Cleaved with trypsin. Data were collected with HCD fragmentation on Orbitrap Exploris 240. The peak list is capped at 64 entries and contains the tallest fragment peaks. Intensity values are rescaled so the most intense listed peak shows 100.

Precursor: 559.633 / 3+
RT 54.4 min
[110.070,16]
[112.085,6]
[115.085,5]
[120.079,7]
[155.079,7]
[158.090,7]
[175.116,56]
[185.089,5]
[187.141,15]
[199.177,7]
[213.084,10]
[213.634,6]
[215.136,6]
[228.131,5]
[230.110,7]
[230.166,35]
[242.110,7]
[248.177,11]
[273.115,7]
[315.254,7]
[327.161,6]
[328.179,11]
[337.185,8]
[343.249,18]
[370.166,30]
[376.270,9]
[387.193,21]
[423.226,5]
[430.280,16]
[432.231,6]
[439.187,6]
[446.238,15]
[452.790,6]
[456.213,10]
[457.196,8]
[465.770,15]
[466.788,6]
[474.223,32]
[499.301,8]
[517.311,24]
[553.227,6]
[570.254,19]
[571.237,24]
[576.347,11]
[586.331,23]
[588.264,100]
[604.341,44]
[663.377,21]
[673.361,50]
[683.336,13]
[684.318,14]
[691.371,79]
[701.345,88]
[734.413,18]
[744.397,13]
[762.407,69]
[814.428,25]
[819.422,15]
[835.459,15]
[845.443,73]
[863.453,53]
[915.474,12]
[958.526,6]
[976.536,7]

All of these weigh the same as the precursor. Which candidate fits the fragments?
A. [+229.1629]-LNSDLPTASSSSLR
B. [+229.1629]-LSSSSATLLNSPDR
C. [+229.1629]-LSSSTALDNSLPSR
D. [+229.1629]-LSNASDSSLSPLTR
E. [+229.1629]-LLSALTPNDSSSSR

[+229.1629]-LSSSSATLLNSPDR, candidate B.

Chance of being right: 99%
Fragment matches: 588.264 -> y5, 701.345 -> y6, 691.371 -> b5, 845.443 -> b7-H2O, 762.407 -> b6, 175.116 -> y1, 863.453 -> b7, 673.361 -> b5-H2O, 604.341 -> b4, 230.166 -> tag ion, 474.223 -> y4, 370.166 -> y3-NH3, 814.428 -> y7, 517.311 -> b3, 571.237 -> y5-NH3, 586.331 -> b4-H2O, 663.377 -> a5, 387.193 -> y3, 570.254 -> y5-H2O, 734.413 -> a6, 343.249 -> b1, 430.280 -> b2, 187.141 -> internal-TL-CO, 835.459 -> a7, 684.318 -> y6-NH3, 683.336 -> y6-H2O, 744.397 -> b6-H2O, 915.474 -> y8, 576.347 -> a4, 456.213 -> y4-H2O, 213.084 -> internal-PD, 457.196 -> y4-NH3, 499.301 -> b3-H2O, 158.090 -> y1-NH3, 273.115 -> y2-NH3, 976.536 -> b8, 315.254 -> a1, 215.136 -> internal-TL, 112.085 -> imm R-NH3, 958.526 -> b8-H2O, 185.089 -> internal-SP, 228.131 -> internal-LN